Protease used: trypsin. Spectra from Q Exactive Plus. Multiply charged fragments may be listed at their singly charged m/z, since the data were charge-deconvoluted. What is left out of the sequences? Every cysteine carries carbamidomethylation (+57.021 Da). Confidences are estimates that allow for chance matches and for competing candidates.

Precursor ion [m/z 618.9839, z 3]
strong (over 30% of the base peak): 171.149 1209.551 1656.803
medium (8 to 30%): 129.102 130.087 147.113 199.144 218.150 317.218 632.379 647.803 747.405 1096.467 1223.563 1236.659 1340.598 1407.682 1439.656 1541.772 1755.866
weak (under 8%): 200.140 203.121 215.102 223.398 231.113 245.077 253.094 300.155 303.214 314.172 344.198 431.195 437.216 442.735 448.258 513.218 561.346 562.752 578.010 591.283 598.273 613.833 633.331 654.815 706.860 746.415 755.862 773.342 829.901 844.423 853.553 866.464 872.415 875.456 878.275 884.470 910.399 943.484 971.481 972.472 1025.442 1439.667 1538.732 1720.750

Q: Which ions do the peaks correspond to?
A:
  147.113 y1
  218.150 y2
  317.218 y3
  448.258 y4
  561.346 y5
  632.379 y6
  747.405 y7
  884.470 y8
  442.735 y8++
  613.833 y11++
  706.860 y13++
  1541.772 y14
  1656.803 y15
  1755.866 y16
  199.144 b2
  314.172 b3
  872.415 b8
  971.481 b9
  1223.563 b11
  647.803 b12++
  1407.682 b13
  1538.732 b14
  129.102 y1-H2O
  130.087 y1-NH3
  200.140 y2-H2O
  866.464 y8-H2O
  171.149 a2
  943.484 a9
  215.102 int. VD
  245.077 int. DE
  253.094 int. HD
  300.155 int. DAL
  344.198 int. LMV
  431.195 int. DALM
  437.216 int. HDAL

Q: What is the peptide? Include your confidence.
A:
#1 VVDEADRSVHDALMVAK (confidence 0.99)

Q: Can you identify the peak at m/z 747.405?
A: m/z 747.405: y7, the last 7 residues (DALMVAK), charge 1+.

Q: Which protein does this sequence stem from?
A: Archaeal thermosome (thsA, A0A060HVX6), residues 387 to 403.

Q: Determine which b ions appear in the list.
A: b2, b3, b8, b9, b11, b12, b13 and b14.

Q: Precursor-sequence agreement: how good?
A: Error in ppm: -0.4 (calculated m/z 618.9841).